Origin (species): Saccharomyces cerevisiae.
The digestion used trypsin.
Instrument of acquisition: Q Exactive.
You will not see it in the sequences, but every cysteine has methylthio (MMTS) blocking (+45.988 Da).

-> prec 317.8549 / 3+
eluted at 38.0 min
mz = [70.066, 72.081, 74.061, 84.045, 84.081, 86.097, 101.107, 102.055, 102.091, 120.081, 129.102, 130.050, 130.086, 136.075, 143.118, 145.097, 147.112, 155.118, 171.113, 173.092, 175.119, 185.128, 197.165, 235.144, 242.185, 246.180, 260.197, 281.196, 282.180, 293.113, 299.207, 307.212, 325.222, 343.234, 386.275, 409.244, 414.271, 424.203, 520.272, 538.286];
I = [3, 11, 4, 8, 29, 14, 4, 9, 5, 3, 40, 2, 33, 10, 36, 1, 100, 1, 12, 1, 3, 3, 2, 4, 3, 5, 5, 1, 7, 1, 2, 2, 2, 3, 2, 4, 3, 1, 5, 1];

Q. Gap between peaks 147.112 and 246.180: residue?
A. The separation is 99.068, consistent with valine (V) at residue mass 99.068.

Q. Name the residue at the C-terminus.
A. Lysine, symbol K.

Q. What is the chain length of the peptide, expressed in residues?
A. 8 residues in total.

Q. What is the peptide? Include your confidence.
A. KITAEYVK, probability 99%

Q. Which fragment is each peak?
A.
147.112  y1
74.061  y1^2
246.180  y2
409.244  y3
538.286  y4
242.185  b2
343.234  b3
414.271  b4
129.102  y1-H2O
130.086  y1-NH3
520.272  y4-H2O
325.222  b3-H2O
101.107  a1
386.275  a4
145.097  TA-CO internal
173.092  TA internal
293.113  EY internal
72.081  V immonium
84.045  E-H2O immonium
84.081  K-NH3 immonium
86.097  L/I immonium
102.055  E immonium
136.075  Y immonium